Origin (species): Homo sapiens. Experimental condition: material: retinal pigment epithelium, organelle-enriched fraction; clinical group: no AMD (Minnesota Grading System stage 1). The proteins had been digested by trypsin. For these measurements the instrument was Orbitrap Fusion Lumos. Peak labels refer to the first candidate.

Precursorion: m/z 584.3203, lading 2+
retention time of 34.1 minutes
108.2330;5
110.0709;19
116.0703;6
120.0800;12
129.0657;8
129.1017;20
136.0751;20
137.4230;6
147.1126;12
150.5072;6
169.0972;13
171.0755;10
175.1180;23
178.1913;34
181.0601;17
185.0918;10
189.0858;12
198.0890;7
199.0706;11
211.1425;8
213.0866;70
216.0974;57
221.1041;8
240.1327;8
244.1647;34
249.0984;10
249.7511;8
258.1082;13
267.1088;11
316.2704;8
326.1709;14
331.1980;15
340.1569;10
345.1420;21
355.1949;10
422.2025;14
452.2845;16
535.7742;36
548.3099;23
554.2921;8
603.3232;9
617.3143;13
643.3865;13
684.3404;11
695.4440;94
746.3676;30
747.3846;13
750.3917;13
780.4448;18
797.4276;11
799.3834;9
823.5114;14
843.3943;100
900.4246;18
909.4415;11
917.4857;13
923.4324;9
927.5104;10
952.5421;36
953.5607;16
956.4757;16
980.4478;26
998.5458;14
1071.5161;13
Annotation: {"y1": 147.1126, "y2": 244.1647, "y6": 695.4440, "y7": 823.5114, "y8": 952.5421, "b2": 216.0974, "b3": 345.1420, "y1-H2O": 129.1017, "y3-NH3": 355.1949, "b2-H2O": 198.0890, "b2-NH3": 199.0706, "int QPLL": 452.2845}
Peptide candidates: {"SQEQPLLQPK": "very high, 99%"}
Calculated monoisotopic mass: 1166.6295 Da
Error: -3.0 ppm
Intensity explained: 28%
Bond coverage: 5 of 9
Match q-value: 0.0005
Protein's organism: Homo sapiens
Measured neutral mass: 1166.626 Da
Stretches of unproven order: S1-Q2, P5-Q8